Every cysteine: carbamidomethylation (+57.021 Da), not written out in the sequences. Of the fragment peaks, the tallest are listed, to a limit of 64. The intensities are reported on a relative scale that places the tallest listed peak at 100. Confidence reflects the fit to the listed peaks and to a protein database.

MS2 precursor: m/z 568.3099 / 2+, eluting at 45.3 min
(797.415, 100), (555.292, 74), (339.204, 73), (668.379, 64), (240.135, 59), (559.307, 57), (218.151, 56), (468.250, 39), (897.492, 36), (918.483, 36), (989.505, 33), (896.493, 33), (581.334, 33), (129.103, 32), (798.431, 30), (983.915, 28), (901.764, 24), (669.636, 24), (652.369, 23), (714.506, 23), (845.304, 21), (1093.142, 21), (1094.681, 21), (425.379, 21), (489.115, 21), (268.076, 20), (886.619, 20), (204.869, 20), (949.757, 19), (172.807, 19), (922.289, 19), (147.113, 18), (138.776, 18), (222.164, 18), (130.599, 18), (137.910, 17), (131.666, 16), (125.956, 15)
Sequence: (-17.03)-QKVELAHEAK
Conf.: 99%
PTMs: cyclisation to pyroglutamate on the N-terminus; Calculated monoisotopic mass: 1134.6033 Da; Bonds covered: 7 of 9; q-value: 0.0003; From protein: ATP synthase subunit 4, mitochondrial (ATP4, P05626); Species: Saccharomyces cerevisiae; Residues whose order the peaks leave open: Q1-K2, H7-E8
Peaks accounted for: y1 at 147.113, y2 at 218.151, y5 at 555.292, y6 at 668.379, y7 at 797.415, y8 at 896.493, b2 at 240.135, b3 at 339.204, b4 at 468.250, b5 at 581.334, b6 at 652.369, b8 at 918.483, b9 at 989.505, y1-H2O at 129.103, p-H2O 2+ at 559.307, y8 isotope at 897.492

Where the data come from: The sample comes from Saccharomyces cerevisiae. Sample conditions: material: mitochondria (mitoplasts); genotype: wild type; extract: anti-succinyllysine enrichment. Proteins were proteolysed with trypsin. Instrument used: LTQ Orbitrap Elite. Fragmentation used: HCD.